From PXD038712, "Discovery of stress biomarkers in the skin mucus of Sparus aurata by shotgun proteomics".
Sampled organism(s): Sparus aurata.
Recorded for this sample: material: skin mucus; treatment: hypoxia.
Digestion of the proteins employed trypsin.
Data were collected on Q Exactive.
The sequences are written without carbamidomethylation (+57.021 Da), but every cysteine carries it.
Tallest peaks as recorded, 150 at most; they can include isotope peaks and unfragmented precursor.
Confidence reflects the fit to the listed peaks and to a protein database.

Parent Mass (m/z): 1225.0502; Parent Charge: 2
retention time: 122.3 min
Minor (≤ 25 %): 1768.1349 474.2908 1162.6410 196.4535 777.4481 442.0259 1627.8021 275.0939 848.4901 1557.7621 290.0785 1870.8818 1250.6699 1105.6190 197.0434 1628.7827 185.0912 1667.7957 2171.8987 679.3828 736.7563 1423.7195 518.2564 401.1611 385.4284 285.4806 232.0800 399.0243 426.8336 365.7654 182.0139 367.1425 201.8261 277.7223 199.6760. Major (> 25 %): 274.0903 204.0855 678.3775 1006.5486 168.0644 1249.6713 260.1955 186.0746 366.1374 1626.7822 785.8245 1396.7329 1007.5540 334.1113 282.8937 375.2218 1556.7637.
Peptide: TTCESGEQCFSGVGTAVGFVDIK, probability 99%
PTMs: only the fixed ones | Chemical formula: C103H161N27O38S2 | Protein match: Lymphocyte antigen-6, epidermis (spaca4l, A0A671X4Y4) | Location: 39-61 | Organism: Sparus aurata | Residues the ladder does not order: T1-S5, G6-Q8, G14-T15, G18-F19, I22-K23
Interpreted peaks: 185.0912 = b2-H2O | 260.1955 = y2 | 375.2218 = y3 | 474.2908 = y4 | 678.3775 = y6 | 679.3828 = y6 isotope | 777.4481 = y7 | 848.4901 = y8 | 1006.5486 = y10 | 1007.5540 = y10 isotope | 1105.6190 = y11 | 1162.6410 = y12 | 1249.6713 = y13 | 1250.6699 = y13 isotope | 1396.7329 = y14 | 1556.7637 = y15 | 1557.7621 = y15 isotope | 1667.7957 = y16-NH3 | 1870.8818 = y18 | 2171.8987 = b21-H2O